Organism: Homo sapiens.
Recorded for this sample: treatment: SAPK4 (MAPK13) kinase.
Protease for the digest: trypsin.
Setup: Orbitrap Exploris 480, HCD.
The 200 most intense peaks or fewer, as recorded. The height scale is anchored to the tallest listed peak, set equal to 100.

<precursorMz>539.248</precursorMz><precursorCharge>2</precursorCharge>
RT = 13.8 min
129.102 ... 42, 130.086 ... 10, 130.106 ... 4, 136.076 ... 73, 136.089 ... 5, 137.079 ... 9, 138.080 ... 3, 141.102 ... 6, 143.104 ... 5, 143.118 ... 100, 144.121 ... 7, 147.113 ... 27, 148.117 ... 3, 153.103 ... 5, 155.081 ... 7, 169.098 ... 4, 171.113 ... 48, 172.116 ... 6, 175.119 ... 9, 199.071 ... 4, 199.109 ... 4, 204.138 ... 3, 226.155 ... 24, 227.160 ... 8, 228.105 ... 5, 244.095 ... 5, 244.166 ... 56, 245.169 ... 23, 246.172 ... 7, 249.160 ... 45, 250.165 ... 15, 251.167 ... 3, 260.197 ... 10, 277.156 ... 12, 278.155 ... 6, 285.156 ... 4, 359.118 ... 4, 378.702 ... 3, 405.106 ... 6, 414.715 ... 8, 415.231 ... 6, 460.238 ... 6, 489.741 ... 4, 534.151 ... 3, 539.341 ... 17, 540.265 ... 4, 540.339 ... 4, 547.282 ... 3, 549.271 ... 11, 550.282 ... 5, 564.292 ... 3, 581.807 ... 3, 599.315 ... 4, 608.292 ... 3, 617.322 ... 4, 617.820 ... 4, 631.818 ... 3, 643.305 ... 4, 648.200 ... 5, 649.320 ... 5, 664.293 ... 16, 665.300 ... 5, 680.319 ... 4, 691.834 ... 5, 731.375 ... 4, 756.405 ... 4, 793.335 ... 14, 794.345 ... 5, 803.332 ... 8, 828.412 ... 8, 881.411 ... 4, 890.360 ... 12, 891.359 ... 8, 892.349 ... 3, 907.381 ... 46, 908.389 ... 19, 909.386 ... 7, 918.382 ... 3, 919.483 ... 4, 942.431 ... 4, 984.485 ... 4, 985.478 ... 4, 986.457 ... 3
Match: AVNEDC[Carbamidomethyl]ELK
Confidence: secure, 99%
PTMs: carbamidomethylation on C6; Formula: C43H72N12O18S; Monoisotopic mass: 1076.4808 Da; Explained intensity: 46%; Order taken from the database: A1-V2, C6-E7
Annotation: y1 = 147.113; y2 = 260.197; y4 = 549.271; y5 = 664.293; y6 = 793.335; y7 = 907.381; b2 = 171.113; b3 = 285.156; y1-H2O = 129.102; y1-NH3 = 130.086; y7-NH3 = 890.360; b2-H2O = 153.103; a2 = 143.118; internal NED = 359.118; internal EDC[Carbamidomethyl] = 405.106; internal EDC[Carbamidomethyl]E = 534.151; y1-H2O isotope = 130.106; a2 isotope = 144.121; y1 isotope = 148.117; b2 isotope = 172.116; y5 isotope = 665.300; y6 isotope = 794.345; y7-NH3 isotope = 891.359; y7 isotope = 908.389; y7 2nd isotope = 909.386